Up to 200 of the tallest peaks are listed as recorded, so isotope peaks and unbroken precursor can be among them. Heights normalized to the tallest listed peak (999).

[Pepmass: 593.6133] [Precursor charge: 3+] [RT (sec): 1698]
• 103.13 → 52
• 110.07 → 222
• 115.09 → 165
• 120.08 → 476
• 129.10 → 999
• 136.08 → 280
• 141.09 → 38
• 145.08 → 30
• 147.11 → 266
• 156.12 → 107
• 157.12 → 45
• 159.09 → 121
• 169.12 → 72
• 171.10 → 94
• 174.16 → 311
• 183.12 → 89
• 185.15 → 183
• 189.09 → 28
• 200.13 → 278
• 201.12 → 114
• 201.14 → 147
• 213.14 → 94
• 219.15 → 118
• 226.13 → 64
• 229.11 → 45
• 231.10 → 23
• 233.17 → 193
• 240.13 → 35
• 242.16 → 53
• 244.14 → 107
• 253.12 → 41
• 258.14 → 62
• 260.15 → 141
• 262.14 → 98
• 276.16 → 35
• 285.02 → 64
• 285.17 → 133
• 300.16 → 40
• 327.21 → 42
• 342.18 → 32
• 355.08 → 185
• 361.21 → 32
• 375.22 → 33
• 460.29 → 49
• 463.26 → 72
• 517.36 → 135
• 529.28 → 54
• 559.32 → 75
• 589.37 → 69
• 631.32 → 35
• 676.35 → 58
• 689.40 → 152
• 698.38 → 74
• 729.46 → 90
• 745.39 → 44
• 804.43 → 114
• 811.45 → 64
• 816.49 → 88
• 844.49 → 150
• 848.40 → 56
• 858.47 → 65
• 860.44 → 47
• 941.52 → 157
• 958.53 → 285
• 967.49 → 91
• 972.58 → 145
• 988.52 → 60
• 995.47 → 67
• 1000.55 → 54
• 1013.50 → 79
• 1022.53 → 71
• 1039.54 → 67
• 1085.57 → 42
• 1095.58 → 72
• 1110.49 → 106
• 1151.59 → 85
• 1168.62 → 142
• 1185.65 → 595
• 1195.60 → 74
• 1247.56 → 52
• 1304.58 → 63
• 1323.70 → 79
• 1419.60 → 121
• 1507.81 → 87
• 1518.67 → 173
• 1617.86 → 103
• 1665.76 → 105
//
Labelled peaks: y1 +K (147.11), y2 +D (262.14), y3 +V (361.21), y7 (848.40), y8 +F (995.47), y9 +D (1110.49), y10 +H (1247.56), y11 +G (1304.58), y12 +D (1419.60), y13 +V (1518.67), y14 +F (1665.76), y1-H2O (129.10), a2 (233.17), immonium H (110.07), immonium F (120.08)
Interpretation: LFVDGHDFTQEEVDK
Probability correct: 99%
Other candidates: n/a
Mods: none | Chemical formula: C79H115N19O28 | Error: +1.2 ppm | Share of listed intensity explained: 30% | Backbone bonds with an ion: 11 of 14 | Measured neutral mass: 1777.818 Da

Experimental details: Proteolysis was carried out with trypsin.